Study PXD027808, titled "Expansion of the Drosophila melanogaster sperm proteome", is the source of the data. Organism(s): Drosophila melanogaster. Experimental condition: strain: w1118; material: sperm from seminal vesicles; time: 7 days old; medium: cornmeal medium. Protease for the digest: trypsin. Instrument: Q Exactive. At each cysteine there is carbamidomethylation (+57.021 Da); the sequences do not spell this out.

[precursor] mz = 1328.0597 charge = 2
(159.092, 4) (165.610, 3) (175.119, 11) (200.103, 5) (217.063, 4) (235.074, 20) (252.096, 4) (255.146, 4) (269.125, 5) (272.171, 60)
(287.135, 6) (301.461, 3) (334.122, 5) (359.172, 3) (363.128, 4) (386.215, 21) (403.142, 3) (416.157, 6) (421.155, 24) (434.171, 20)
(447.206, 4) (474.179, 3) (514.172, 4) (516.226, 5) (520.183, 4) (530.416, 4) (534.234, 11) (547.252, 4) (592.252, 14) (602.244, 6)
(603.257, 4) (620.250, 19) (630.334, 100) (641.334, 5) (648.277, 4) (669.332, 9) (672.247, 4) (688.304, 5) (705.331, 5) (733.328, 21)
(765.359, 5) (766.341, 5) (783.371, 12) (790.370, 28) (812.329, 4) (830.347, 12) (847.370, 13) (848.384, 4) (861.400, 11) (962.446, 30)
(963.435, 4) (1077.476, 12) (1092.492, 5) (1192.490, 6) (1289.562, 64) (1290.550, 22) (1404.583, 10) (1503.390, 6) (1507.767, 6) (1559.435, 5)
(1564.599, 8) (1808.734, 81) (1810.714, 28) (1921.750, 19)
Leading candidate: AQSM[+15.9949]WLNPFCDPDDTACPFNPR
Confidence: 99%
Mods: oxidation on M4
Formula: C114H163N31O37S3
Bond coverage: 18 of 21
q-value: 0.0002
Measured neutral mass: 2654.105 Da
Order taken from the database: A1-Q2, P8-F9, P18-F19
Peak annotations: 159.092 imm(W); 175.119 y1; 200.103 b2; 217.063 int SM[+15.9949]-H2O; 235.074 int SM[+15.9949]; 255.146 y2-NH3; 269.125 b3-H2O; 272.171 y2; 287.135 b3; 334.122 int M[+15.9949]W; 359.172 int NPF; 386.215 y3; 403.142 int DDTA; 416.157 b4-H2O; 421.155 int SM[+15.9949]W; 434.171 b4; 447.206 int M[+15.9949]WL; 520.183 int PFCD; 534.234 int SM[+15.9949]WL; 592.252 a5; 602.244 b5-H2O; 620.250 b5; 630.334 y5; 669.332 b6-CH4SO; 733.328 b6; 790.370 y6; 830.347 b7-NH3; 847.370 b7; 861.400 y7; 962.446 y8; 1077.476 y9; 1192.490 y10; 1289.562 y11; 1404.583 y12; 1564.599 y13; 1808.734 y15